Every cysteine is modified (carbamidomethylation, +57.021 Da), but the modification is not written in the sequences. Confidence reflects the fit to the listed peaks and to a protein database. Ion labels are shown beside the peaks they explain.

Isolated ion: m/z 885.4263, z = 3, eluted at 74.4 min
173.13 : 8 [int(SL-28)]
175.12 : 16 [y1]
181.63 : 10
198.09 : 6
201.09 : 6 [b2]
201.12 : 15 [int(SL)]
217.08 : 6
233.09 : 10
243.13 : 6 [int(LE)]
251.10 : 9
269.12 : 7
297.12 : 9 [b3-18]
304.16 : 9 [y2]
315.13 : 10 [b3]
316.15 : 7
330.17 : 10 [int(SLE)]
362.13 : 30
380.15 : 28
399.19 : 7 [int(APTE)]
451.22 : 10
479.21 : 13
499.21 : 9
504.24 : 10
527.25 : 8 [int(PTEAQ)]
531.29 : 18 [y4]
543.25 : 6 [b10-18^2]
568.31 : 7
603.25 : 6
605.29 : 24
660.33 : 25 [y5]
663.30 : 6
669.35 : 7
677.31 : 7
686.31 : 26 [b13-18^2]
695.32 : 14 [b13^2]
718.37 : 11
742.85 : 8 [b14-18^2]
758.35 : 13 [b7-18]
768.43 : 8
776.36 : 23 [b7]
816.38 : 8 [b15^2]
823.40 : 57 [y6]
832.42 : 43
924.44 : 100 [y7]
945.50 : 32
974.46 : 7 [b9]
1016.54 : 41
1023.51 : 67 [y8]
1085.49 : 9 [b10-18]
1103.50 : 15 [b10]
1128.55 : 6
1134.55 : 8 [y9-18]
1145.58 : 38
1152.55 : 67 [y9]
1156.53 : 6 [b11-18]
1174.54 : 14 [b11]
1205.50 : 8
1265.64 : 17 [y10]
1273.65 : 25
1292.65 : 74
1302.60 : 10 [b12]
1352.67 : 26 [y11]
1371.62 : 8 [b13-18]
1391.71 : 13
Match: EANFDKAPTEAQSLEVTYENLER
Confidence in the match: confident
Modified residues: none | Elemental formula: C114H176N30O43 | Monoisotopic mass: 2653.2508 Da | Precursor mass error: +2.4 ppm | Share of listed intensity explained: 56% | Bonds covered: 16 of 22 | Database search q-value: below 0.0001 | Protein's organism: Cricetulus griseus | Observed mass: 2653.257 Da
Likely interfering peptide: YSEVFEAINITNNEK/2 at m/z 885.93, with 251.10 is b2 | 380.15 is b3 | 479.21 is b4 | 504.24 is y4 | 605.29 is y5 | 718.37 is y6 | 832.42 is y7 | 945.50 is y8 | 1016.54 is y9 | 1145.58 is y10 | 1292.65 is y11 | 1391.71 is y12

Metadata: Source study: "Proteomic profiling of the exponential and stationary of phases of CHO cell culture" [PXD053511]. Species: Cricetulus griseus. Recorded for this sample: strain: CHO-K1GS (non-antibody producing); material: cell pellet; medium: CD FortiCHO with 4 mM L-glutamine; treatment: cycloheximide before harvest; dose: 100 µg/ml for 5 min; time: 96 h (exponential phase). Proteolysis was carried out with trypsin. Precursors were fragmented using HCD; instrument: Orbitrap Eclipse.